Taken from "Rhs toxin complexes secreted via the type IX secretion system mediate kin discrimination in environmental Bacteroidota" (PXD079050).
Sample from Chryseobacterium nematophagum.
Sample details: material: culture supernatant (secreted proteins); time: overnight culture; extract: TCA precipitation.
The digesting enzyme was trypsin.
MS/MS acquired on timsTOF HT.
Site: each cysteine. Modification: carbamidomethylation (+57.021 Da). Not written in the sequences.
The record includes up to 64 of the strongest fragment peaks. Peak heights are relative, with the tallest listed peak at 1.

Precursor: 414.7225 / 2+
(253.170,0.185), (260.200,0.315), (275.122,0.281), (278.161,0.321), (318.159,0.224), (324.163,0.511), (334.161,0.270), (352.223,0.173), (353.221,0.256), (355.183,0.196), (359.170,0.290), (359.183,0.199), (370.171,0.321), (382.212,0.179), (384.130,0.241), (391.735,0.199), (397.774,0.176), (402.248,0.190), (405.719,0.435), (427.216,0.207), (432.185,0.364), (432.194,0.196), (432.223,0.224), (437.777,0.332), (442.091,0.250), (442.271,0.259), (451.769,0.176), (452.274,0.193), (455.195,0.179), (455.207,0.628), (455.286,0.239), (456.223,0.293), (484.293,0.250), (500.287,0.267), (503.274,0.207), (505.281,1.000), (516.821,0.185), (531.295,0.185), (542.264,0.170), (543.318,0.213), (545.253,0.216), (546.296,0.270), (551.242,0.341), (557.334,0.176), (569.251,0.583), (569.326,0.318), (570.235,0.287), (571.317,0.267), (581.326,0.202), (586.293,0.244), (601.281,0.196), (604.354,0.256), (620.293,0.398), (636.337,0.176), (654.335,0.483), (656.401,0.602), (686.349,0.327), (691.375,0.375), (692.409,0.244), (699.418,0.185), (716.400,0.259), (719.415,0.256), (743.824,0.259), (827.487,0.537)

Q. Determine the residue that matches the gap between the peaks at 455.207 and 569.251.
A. Observed 114.044, residue mass 114.043, matched to asparagine (N).

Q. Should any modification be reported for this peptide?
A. No modifications to list.

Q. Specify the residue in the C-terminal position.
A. The residue is lysine (K).

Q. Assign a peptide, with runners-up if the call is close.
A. HSVMNIK (firm)

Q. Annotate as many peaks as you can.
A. 260.200 y2; 324.163 b3; 405.719 precursor-H2O++; 427.216 a4; 432.194 internal-SVMN; 455.207 b4; 505.281 y4; 551.242 b5-H2O; 569.251 b5; 604.354 y5; 691.375 y6

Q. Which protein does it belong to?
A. Uncharacterized protein (D1631_12275, A0A3M7TID2), residues 281 to 287; the same sequence is also encoded elsewhere (other genes: 1).

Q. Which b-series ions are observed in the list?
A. b3, b4 and b5.

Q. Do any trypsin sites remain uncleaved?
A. The peptide contains none.

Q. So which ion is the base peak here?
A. mz=505.281; ion=y4; description=the last 4 residues (MNIK), charge 1+